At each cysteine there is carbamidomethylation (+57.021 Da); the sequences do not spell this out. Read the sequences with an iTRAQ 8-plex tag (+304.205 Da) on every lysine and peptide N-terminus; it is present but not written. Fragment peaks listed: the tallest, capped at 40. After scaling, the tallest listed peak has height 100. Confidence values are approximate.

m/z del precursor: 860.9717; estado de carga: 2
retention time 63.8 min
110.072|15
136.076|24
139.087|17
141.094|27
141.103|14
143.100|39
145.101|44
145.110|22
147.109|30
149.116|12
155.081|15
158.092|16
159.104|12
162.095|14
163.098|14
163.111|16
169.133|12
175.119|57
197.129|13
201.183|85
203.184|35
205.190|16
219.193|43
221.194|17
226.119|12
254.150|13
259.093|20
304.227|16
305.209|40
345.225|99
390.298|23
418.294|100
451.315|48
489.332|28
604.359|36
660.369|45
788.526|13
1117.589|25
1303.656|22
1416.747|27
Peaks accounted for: y1 175.12; y3 345.23; y6 660.37; y10 1117.59; y12 1303.66; b1 418.29; b2 489.33; b3 604.36; y1-NH3 158.09; a1 390.30
Match: IAN[+0.9840]LQTDLSDGLR
Match confidence: 0.99
Chemical formula: C66[13C]7H125N20[15N]O26
Calculated monoisotopic mass: 1719.9310 Da
Explained intensity: 38%
Bond coverage: 6 of 12
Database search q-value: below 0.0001
Precursor neutral mass: 1719.929 Da

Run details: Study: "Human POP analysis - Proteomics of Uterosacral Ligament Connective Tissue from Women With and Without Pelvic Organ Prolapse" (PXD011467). The specimen is from Homo sapiens. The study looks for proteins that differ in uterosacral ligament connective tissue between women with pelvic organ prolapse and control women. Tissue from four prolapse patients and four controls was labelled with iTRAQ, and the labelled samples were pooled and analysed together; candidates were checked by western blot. The sample: material: uterosacral ligament connective tissue. The digesting enzyme was trypsin. Instrument = Q Exactive.